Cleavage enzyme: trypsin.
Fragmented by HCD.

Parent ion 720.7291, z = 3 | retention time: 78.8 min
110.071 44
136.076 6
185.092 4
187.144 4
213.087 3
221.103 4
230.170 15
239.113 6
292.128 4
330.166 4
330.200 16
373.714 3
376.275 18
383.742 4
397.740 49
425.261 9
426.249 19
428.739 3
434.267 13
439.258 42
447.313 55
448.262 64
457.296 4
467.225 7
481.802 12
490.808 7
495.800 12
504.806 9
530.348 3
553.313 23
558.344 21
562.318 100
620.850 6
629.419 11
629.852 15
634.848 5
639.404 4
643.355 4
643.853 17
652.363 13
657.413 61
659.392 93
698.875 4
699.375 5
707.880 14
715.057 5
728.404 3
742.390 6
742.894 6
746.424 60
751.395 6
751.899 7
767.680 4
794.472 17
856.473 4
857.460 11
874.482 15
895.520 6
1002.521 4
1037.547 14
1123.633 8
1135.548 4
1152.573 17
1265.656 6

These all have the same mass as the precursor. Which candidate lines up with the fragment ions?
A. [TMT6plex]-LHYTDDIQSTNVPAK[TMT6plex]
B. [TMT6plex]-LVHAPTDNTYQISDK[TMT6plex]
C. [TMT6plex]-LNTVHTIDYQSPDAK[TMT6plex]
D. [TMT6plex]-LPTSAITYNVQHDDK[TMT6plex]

Candidate C. Per candidate, the matched b and y ions number 2 for A, 1 for B, 23 for C and 1 for D.

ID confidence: 99%
Fragment ions: 376.28: y1; 447.31: y2; 659.39: y4; 330.20: y4(2+); 746.42: y5; 373.71: y5(2+); 874.48: y6; 1037.55: y7; 1152.57: y8; 1265.66: y9; 457.30: b2; 558.34: b3; 657.41: b4; 794.47: b5; 397.74: b5(2+); 895.52: b6; 448.26: b6(2+); 504.81: b7(2+); 1123.63: b8; 562.32: b8(2+); 643.85: b9(2+); 707.88: b10(2+); 751.40: b11(2+); 856.47: y6-H2O; 857.46: y6-NH3; 428.74: y6-H2O(2+); 1135.55: y8-NH3; 639.40: b4-H2O; 439.26: b6-H2O(2+); 495.80: b7-H2O(2+); 553.31: b8-H2O(2+); 634.85: b9-H2O(2+); 698.88: b10-H2O(2+); 742.39: b11-H2O(2+); 530.35: a3; 629.42: a4; 715.06: prec-NH3(3+); 185.09: int. SP; 213.09: int. PD; 221.10: int. HT-H2O; 239.11: int. HT; 292.13: int. YQ; 330.17: int. TID; 467.23: int. HTID; 110.07: H immonium; 136.08: Y immonium; 230.17: whole tag; 699.38: b10-H2O(2+) isotope; 742.89: b11-H2O(2+) isotope; 751.90: b11(2+) isotope